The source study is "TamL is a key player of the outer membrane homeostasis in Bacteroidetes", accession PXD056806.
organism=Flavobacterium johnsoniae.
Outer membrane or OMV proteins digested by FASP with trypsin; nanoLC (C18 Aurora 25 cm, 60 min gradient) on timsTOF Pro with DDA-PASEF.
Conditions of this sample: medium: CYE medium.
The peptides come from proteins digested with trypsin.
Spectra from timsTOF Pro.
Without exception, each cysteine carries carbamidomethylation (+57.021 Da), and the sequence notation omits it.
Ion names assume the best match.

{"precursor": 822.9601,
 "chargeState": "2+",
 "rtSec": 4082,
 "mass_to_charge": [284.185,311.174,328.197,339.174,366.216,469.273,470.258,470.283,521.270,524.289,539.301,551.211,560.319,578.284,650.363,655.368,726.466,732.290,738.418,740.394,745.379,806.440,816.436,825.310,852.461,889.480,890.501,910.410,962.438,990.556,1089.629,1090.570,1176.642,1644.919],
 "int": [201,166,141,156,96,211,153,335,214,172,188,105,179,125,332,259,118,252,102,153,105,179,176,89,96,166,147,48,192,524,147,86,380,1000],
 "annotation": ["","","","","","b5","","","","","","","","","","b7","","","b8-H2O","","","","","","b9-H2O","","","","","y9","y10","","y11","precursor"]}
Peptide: LGANISVTNDSLTLVK, probability 0.60
Neutral mass: 1643.906 Da